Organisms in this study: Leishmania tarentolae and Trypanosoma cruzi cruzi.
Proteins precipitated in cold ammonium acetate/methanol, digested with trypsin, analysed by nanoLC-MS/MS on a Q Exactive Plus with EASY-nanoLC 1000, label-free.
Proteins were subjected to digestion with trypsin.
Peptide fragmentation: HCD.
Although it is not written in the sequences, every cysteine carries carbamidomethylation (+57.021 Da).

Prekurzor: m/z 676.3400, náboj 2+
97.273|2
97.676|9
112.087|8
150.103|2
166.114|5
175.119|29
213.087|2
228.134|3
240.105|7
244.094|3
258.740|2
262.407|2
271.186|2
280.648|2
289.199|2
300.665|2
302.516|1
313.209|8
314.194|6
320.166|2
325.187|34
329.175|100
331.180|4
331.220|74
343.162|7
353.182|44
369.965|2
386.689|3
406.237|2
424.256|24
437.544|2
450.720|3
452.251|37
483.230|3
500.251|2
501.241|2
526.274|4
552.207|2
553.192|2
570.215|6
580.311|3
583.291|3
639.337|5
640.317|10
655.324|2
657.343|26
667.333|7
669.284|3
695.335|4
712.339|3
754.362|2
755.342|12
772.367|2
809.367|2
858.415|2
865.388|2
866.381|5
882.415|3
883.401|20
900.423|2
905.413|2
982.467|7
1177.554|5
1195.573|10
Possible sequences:
- [Gln->pyro-Glu]-QGALVQDGGPDRR 99%
Source protein: Uncharacterized protein (LtaPh_2719700, A0A640KKQ5); Organism: Leishmania tarentolae; Measured neutral mass: 1350.665 Da; Order taken from the database: Q1-L4, P10-D11
Assignments:
* 112.087 = R-NH3 immonium
* 175.119 = y(1)
* 213.087 = int PD
* 228.134 = int VQ
* 244.094 = int QD
* 313.209 = y(2)-H2O
* 314.194 = y(2)-NH3
* 320.166 = y(6)-H2O++
* 325.187 = a(4)
* 329.175 = y(6)++
* 331.220 = y(2)
* 343.162 = int VQD
* 353.182 = b(4)
* 386.689 = y(7)++
* 424.256 = a(5)
* 450.720 = y(8)++
* 452.251 = b(5)
* 500.251 = y(9)++
* 526.274 = y(4)-NH3
* 580.311 = b(6)
* 583.291 = y(5)-NH3
* 639.337 = y(6)-H2O
* 640.317 = y(6)-NH3
* 657.343 = y(6)
* 667.333 = precursor-H2O++
* 695.335 = b(7)
* 754.362 = y(7)-H2O
* 755.342 = y(7)-NH3
* 772.367 = y(7)
* 809.367 = b(9)
* 882.415 = y(8)-H2O
* 883.401 = y(8)-NH3
* 900.423 = y(8)
* 982.467 = y(9)-NH3
* 1177.554 = b(12)